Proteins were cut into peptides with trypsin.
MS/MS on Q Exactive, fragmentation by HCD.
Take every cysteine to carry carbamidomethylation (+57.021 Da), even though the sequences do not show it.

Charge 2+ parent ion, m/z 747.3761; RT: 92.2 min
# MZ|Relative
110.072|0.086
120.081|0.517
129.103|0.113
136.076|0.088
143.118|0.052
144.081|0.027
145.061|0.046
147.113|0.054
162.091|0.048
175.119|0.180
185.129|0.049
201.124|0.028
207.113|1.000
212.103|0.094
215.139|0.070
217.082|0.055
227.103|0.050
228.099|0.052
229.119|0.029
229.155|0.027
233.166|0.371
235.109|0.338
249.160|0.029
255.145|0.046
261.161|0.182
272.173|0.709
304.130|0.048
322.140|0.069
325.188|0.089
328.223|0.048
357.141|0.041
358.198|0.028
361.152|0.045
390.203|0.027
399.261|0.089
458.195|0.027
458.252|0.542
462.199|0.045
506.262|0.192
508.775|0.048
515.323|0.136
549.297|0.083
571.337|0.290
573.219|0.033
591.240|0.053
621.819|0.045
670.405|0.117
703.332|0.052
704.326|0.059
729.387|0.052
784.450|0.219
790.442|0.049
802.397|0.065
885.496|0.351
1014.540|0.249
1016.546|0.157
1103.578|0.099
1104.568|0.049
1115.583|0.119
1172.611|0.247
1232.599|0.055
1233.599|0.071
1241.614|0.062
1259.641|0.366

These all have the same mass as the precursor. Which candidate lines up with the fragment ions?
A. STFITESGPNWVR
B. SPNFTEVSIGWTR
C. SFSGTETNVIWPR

Candidate C, SFSGTETNVIWPR. Matched b and y ion counts: 1 for A, 1 for B and 13 for C.

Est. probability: 99%
Peak annotations:
175.119  y1
272.173  y2
458.252  y3
571.337  y4
670.405  y5
784.450  y6
885.496  y7
1014.540  y8
1115.583  y9
1172.611  y10
1259.641  y11
235.109  b2
322.140  b3
255.145  y2-NH3
549.297  y9-H2O^2
304.130  b3-H2O
361.152  b4-H2O
462.199  b5-H2O
591.240  b6-H2O
207.113  a2
145.061  internal SG
120.081  immonium F